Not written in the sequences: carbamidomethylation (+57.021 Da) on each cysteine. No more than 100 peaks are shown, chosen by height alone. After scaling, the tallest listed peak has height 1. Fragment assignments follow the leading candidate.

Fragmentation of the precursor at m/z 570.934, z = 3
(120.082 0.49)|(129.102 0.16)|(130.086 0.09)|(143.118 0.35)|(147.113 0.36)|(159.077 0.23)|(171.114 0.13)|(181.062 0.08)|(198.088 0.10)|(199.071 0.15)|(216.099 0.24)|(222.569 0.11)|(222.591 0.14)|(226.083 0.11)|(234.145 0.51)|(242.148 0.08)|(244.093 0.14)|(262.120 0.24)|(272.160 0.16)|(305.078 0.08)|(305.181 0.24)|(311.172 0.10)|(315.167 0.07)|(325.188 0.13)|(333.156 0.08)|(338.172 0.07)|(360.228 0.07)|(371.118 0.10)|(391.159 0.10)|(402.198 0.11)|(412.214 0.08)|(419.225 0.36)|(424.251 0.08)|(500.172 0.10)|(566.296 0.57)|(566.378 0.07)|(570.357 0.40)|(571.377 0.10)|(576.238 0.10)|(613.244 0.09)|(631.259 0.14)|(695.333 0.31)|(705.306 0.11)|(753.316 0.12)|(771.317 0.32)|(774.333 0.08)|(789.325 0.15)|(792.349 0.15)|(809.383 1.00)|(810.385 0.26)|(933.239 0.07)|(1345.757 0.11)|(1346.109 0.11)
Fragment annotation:
120.082 → immonium F
129.102 → y1-H2O
130.086 → y1-NH3
143.118 → internal GL-CO
147.113 → y1
159.077 → b2
171.114 → internal GL
216.099 → internal NE-CO
226.083 → internal NE-H2O
234.145 → y2
244.093 → internal NE
262.120 → internal FN
272.160 → b3
305.181 → y3
333.156 → internal FNA
391.159 → internal NEF
402.198 → y4-NH3
419.225 → y4
566.296 → y5
613.244 → b6-H2O
631.259 → b6
695.333 → y6
771.317 → b8-H2O
789.325 → b8
792.349 → y7-NH3
809.383 → y7
810.385 → y7 iso1
Likeliest peptide: TGLEDDTGINEFNASK [0.99]
PTMs: none | Chemical formula: C71H111N19O30 | Explained intensity: 72% | Backbone bonds with an ion: 11 of 15 | Protein: Uncharacterized protein (SMACR_09109, A0A8S8ZIB2) | Protein positions: 34-49 | Taxon: Sordaria macrospora | Neutral mass: 1709.780 Da

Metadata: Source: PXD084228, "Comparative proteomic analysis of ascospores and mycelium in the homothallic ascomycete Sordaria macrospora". Species of origin: Sordaria macrospora. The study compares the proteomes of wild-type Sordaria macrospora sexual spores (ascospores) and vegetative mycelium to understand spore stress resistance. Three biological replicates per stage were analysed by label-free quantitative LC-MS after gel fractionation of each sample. enzyme=trypsin. Spectra were recorded on Q Exactive HF using HCD fragmentation.